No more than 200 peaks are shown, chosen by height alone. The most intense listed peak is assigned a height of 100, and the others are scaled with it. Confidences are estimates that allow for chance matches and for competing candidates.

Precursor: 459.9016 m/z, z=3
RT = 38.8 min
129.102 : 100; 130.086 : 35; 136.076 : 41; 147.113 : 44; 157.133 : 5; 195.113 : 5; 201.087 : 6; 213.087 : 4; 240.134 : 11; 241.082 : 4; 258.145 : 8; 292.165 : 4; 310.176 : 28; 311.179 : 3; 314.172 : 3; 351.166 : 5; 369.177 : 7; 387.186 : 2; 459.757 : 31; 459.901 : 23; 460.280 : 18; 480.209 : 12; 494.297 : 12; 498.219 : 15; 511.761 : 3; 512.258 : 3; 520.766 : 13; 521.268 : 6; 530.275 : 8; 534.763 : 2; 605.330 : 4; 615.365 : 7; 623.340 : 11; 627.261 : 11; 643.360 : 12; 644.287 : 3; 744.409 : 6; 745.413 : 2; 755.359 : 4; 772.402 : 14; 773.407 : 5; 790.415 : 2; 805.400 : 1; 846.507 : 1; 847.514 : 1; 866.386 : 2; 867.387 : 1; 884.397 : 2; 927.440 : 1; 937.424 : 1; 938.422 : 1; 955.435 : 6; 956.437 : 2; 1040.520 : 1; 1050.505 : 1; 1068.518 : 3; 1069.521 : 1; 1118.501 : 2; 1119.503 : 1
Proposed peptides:
- (pyro)-QEKEEKEAIYK	99%
Formula: C61H96N14O22
Monoisotopic mass: 1376.6824 Da
Precursor error: +0.4 ppm
Bonds covered: 9 of 10
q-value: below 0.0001
From protein: ATP-dependent DNA/RNA helicase DHX36 (DHX36, Q9H2U1)
Residues: 430-440
Residues the ladder does not order: Q1-E2
Marked peaks: 129.102 [y1-H2O] | 130.086 [y1-NH3] | 136.076 [immonium Y] | 147.113 [y1] | 201.087 [EA internal] | 213.087 [a2] | 240.134 [EK-H2O internal] | 241.082 [b2] | 258.145 [EK internal] | 292.165 [y2-H2O] | 310.176 [y2] | 311.179 [y2 isotope] | 314.172 [EAI internal] | 351.166 [b3-H2O] | 369.177 [b3] | 387.186 [EKE internal] | 459.901 [p(3+)] | 480.209 [b4-H2O] | 494.297 [y4] | 498.219 [b4] | 534.763 [b9(2+)] | 605.330 [y5-H2O] | 623.340 [y5] | 627.261 [b5] | 755.359 [b6] | 866.386 [b7-H2O] | 867.387 [b7-H2O isotope] | 884.397 [b7] | 927.440 [a8] | 937.424 [b8-H2O] | 938.422 [b8-H2O isotope] | 955.435 [b8] | 956.437 [b8 isotope] | 1040.520 [a9] | 1050.505 [b9-H2O] | 1068.518 [b9] | 1069.521 [b9 isotope]

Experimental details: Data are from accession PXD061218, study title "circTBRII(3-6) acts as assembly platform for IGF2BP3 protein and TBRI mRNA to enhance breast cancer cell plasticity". Material from Homo sapiens was analysed. Experimental condition: strain: MDA-MB-231; material: cell lysate; extract: RNA pull-down with biotinylated antisense probe, on-bead tryptic digest. The proteins were cleaved with trypsin. Which instrument and fragmentation? Orbitrap Exploris 480 and HCD.